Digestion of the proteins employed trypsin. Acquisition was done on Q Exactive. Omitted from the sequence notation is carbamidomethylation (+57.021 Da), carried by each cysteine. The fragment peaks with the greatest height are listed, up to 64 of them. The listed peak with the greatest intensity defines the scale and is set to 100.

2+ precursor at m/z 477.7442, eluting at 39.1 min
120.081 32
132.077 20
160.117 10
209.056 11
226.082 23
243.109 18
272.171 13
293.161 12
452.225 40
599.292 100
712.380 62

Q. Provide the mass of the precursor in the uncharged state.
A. The neutral mass is 953.474 Da, from (m/z − 1.00728) × 2.

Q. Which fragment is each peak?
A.
immonium F 120.081
b2-NH3+ 226.082
b2+ 243.109
y3+ 452.225
y4+ 599.292
y5+ 712.380

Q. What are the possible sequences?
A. NQLFNYR
ID confidence: very high

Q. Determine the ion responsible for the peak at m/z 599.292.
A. mz=599.292; ion=y4+; description=the last 4 residues (FNYR), charge 1+